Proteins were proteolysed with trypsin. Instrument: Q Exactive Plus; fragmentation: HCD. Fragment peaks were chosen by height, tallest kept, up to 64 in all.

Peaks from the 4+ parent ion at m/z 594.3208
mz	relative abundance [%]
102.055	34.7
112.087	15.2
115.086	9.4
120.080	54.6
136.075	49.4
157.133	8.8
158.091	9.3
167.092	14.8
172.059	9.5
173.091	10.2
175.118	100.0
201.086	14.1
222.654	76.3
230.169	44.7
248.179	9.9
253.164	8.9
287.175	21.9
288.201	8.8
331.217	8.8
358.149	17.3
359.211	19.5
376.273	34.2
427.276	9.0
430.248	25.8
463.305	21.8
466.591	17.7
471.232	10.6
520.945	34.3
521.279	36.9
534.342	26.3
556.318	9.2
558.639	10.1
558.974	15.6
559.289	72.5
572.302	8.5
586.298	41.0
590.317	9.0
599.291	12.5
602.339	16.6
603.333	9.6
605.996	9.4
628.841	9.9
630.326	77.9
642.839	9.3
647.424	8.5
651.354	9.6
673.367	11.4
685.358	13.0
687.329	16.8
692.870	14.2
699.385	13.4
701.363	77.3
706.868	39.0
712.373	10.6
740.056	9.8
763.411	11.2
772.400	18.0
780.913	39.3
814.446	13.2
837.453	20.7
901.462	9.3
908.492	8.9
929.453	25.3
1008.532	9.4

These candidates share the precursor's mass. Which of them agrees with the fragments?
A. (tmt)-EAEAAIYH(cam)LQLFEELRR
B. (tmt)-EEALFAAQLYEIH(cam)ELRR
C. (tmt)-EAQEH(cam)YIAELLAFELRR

Answer A: (tmt)-EAEAAIYH(cam)LQLFEELRR. Matched b and y fragment ions: 25 for A, 10 for B and 8 for C.

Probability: 0.90
Peak labels:
175.118 y1
630.326 b4
701.363 b5
222.654 y3²⁺
559.289 b3
120.080 immonium F
136.075 immonium Y
230.169 whole tag
586.298 b8²⁺
780.913 y11²⁺
706.868 b10²⁺
521.279 y11³⁺ iso1
102.055 immonium E
520.945 y11³⁺
430.248 b2
287.175 y4²⁺
837.453 y12²⁺
359.211 b1
772.400 y11-NH3²⁺
466.591 y10³⁺
358.149 int YH(cam)
602.339 y9²⁺
558.974 y12³⁺ iso1
112.087 immonium R-NH3
201.086 int AE
699.385 y10²⁺
814.446 b6
685.358 y5-NH3
599.291 int YH(cam)LQ
673.367 a5
763.411 b11²⁺
471.232 int IYH(cam)
173.091 int AE-CO
558.639 y12³⁺
605.996 y14³⁺
1008.532 y16²⁺
158.091 y1-NH3
901.462 b13²⁺
642.839 b9²⁺
556.318 y4-NH3
427.276 y3-NH3
908.492 y14²⁺
331.217 y2